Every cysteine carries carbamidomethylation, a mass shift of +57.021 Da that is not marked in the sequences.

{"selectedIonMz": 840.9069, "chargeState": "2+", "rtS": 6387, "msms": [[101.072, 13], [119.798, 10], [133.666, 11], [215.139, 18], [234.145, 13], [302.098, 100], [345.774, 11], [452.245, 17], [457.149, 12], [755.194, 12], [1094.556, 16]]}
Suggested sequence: QGQCILEDWVAFSK - 60%
Explained peaks: 234.145 = y(2) | 452.245 = y(4) | 1094.556 = y(9) | 457.149 = b(4)-NH3 | 101.072 = a(1)

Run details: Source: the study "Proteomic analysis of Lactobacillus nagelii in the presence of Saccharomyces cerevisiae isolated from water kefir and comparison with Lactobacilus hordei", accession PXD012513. Sample details: organism: Liquorilactobacillus hordei; strain: TMW 1.1822; material: whole culture cells; treatment: none (single culture); time: 10 hour; medium: water kefir medium. Cleaved with trypsin. Instrument and fragmentation method: Q Exactive HF, HCD.